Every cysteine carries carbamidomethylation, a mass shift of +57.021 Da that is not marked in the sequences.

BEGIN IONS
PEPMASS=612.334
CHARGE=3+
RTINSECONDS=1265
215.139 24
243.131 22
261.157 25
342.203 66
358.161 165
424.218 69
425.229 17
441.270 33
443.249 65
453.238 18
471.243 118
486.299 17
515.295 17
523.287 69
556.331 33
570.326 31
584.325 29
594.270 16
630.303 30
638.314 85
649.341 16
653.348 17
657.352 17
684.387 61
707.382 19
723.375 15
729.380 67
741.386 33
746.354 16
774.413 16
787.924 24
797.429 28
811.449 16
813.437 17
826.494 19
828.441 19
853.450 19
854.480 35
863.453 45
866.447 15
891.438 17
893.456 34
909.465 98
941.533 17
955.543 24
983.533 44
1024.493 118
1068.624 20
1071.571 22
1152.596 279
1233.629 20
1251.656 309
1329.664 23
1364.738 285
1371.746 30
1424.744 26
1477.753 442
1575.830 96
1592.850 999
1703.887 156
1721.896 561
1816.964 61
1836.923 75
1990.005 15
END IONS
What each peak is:
261.157: y2 +NK
424.218: y3 +Y
523.287: y4 +V
638.314: y5 +D
909.465: y8 +GLT
1024.493: y9 +D
1152.596: y10 +K
1251.656: y11 +V
1364.738: y12 +I
1592.850: y14 +DL
1721.896: y15 +E
243.131: b2 +LE
358.161: b3 +D
471.243: b4 +L
584.325: b5 +I
983.533: b9
787.924: b14 2+
1575.830: y14-NH3
1703.887: y15-H2O
453.238: b4-H2O
215.139: a2
443.249: a4
556.331: a5
955.543: a9
342.203: internal DLI
441.270: internal DLIV
Ranking:
1. LEDLIVKDGLTDVYNK, very high, 99%
Chemical formula: C82H135N19O28; Intensity explained: 73%; Cleavages seen: 13 of 15; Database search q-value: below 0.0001; Protein: Acetyl-CoA acetyltransferase, mitochondrial (Acat1, Q8QZT1); Residues: 172-187; Protein's organism: Mus musculus; Precursor neutral mass: 1833.980 Da; Order not fixed by the main ion series: L10-T11, N15-K16

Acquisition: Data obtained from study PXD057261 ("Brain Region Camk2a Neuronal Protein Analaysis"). The sample originates from Mus musculus. Sample details: extract: BONCAT-labelled protein enrichment (DBCO beads). Digestion enzyme: trypsin. Data were collected on timsTOF Pro.